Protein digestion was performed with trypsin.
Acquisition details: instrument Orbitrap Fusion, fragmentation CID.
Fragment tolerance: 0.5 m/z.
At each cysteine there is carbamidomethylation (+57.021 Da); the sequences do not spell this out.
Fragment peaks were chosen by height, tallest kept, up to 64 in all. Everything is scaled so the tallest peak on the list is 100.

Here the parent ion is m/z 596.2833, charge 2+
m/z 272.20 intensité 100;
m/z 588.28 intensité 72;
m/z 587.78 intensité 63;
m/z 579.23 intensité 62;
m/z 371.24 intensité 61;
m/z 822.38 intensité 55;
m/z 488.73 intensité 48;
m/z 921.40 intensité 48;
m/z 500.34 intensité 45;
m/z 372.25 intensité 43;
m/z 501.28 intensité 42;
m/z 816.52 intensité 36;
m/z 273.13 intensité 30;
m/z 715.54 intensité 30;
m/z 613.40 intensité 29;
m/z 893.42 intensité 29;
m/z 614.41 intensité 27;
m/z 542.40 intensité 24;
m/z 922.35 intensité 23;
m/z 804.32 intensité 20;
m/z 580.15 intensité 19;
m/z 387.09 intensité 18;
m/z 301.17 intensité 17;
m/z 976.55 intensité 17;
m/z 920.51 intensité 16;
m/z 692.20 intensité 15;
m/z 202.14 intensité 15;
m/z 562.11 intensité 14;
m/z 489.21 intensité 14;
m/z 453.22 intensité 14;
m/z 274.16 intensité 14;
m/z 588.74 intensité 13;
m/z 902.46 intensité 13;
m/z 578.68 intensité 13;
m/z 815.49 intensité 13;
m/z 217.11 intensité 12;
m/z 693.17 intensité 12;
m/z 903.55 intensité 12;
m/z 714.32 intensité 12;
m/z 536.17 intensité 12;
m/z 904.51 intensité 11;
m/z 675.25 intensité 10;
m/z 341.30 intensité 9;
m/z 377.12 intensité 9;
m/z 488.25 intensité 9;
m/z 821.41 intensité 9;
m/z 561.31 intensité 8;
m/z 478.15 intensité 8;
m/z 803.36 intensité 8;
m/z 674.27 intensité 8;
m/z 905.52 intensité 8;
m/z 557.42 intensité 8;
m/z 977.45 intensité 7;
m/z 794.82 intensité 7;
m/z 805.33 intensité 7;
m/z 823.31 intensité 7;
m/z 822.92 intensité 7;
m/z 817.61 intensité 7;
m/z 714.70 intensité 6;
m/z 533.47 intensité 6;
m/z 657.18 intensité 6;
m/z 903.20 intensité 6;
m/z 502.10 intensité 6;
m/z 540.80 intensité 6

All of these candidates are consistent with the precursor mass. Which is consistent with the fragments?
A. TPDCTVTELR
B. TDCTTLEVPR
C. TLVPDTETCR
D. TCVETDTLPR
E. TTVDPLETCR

Best fit: B
Matched fragment ions of the b and y series: 2 for A, 14 for B, 2 for C, 3 for D and 0 for E.

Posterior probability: 99%
Peak assignments: y2 272.20, b5 579.23, y3 371.24, y8++ 488.73, y4 500.34, y5 613.40, b5 iso1 580.15, b8 920.51, b6 692.20, b8-H2O 902.46, y7 815.49, b2 217.11, y6 714.32, b3 377.12, b7 821.41, b5-H2O 561.31, b4 478.15, b7-H2O 803.36, b6-H2O 674.27